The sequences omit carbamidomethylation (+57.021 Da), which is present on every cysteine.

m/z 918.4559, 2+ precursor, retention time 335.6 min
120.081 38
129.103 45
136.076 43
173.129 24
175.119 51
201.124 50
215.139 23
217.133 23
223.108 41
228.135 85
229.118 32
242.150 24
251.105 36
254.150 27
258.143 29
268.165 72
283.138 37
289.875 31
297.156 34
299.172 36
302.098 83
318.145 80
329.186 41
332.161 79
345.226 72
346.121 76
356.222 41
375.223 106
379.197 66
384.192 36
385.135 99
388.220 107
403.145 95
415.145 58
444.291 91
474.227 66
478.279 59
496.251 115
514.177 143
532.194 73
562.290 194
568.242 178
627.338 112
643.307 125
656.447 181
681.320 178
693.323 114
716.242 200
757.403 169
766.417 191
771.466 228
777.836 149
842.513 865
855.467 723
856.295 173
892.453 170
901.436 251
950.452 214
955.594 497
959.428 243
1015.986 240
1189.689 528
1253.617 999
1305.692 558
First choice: [Formyl]-SGETEDSFIADLVVGLR
Confidence: toss-up
Also possible: S[Formyl]GETEDSFIADLVVGLR [long shot]
The doubt is over which residue is modified.
Fragment annotation (best match): 120.08 immonium F | 175.12 y1 | 302.10 b3 | 345.23 y3 | 385.14 b4-H2O | 403.15 b4 | 444.29 y4 | 514.18 b5-H2O | 532.19 b5 | 656.45 y6 | 716.24 b7-H2O | 771.47 y7 | 842.51 y8 | 955.59 y9 | 1189.69 y11

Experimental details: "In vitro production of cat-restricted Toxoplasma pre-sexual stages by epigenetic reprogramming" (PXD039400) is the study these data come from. The study covers Homo sapiens and Toxoplasma gondii RH. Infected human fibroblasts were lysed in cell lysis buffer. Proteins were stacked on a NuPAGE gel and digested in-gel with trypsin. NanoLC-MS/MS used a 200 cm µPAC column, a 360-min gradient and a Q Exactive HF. Recorded for this sample: strain: RH AP2XII-1 mAID / AP2XI-2 mAID; material: infected human foreskin fibroblast cells; genotype: AP2XII-1 and AP2XI-2 conditional double knockdown (auxin-inducible degron); treatment: indole-3-acetic acid (AP2 depletion); time: 48 h; medium: DMEM with 10% fetal bovine serum. Digestion protease: trypsin. Instrument: Q Exactive HF.